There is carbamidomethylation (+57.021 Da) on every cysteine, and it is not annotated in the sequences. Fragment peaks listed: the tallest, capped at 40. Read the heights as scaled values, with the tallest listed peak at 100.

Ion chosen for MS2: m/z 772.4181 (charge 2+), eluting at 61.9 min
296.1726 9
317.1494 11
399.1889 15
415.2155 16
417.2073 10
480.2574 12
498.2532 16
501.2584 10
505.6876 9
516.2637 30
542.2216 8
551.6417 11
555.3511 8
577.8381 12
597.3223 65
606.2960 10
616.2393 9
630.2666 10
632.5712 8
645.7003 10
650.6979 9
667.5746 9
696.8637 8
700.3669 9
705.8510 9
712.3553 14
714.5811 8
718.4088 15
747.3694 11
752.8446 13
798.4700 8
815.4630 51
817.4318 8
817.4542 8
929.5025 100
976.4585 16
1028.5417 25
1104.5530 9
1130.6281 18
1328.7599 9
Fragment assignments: y8 at 929.50, b6-H2O at 597.32, y7 at 815.46, b5 at 516.26, b4 at 415.22, b5-H2O at 498.25, y6 at 718.41, b7-NH3 at 712.36, y4-NH3 at 501.26
Possible sequences:
1. TDVVTVNPSIITER (prob. 0.90)
PTMs: none | Chemical formula: C66H114N18O24 | Monoisotopic mass: 1542.8253 Da | Explained intensity: 49% | Backbone bonds with an ion: 5 of 13 | Neutral mass: 1542.822 Da | Order not fixed by the main ion series: T1-V4, S9-R14

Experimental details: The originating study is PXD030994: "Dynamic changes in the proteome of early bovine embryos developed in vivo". organism=Bos taurus. The protease here was trypsin. The mass spectrometer was timsTOF Pro.